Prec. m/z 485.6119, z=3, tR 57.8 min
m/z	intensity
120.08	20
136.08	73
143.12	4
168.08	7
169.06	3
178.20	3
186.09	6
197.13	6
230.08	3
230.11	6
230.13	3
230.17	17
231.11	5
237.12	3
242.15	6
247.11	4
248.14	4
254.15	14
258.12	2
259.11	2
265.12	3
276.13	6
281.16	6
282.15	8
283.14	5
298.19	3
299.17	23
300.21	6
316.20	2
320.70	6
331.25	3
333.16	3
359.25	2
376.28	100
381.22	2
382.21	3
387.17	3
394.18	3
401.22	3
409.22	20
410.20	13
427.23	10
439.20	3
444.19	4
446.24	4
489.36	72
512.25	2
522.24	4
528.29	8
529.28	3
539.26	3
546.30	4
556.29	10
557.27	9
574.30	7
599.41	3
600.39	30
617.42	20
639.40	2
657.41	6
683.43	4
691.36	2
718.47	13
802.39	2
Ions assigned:
* 376.28 = y1 +K(+229.16)
* 489.36 = y2 +L
* 617.42 = y3 +Q
* 718.47 = y4 +T
* 186.09 = b2 +QG
* 299.17 = b3 +I
* 427.23 = b4 +Q
* 574.30 = b5 +F
* 359.25 = y1-NH3
* 599.41 = y3-H2O
* 600.39 = y3-NH3
* 168.08 = b2-H2O
* 169.06 = b2-NH3
* 281.16 = b3-H2O
* 282.15 = b3-NH3
* 409.22 = b4-H2O
* 410.20 = b4-NH3
* 556.29 = b5-H2O
* 557.27 = b5-NH3
* 546.30 = a5
* 230.11 = TQ internal
* 237.12 = YT-CO internal
* 242.15 = IQ internal
* 247.11 = YT-H2O internal
* 248.14 = QF-CO internal
* 265.12 = YT internal
* 276.13 = QF internal
* 439.20 = QFY internal
* 446.24 = GIQF internal
* 120.08 = imm. F
* 136.08 = imm. Y
* 230.17 = intact tag
Candidate sequences: {"QGIQFYTQLK(+229.16)": "99%"}
PTMs: a TMT 6/10/11-plex tag on K10; Elemental formula: C65[13C]4H108N15[15N]O18; Theoretical neutral mass: 1453.8132 Da; Intensity explained: 81%; Backbone bonds with an ion: 8 of 9; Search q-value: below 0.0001; From protein: Methylmalonate-semialdehyde/malonate-semialdehyde dehydrogenase [acylating], mitochondrial (Aldh6a1, Q9EQ20); Protein positions: 501-510; Protein's organism: Mus musculus; Neutral mass: 1453.814 Da; Residues whose order the peaks leave open: Q1-G2

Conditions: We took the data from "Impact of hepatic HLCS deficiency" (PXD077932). The sample is from Mus musculus. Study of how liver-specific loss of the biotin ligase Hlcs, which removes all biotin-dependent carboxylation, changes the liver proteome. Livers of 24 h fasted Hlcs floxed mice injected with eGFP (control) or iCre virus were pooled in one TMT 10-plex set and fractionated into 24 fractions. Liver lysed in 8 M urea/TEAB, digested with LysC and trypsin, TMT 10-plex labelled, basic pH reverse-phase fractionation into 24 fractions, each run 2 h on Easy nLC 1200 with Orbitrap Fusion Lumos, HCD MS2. For digestion, trypsin was used. These are HCD spectra acquired on Orbitrap Fusion Lumos.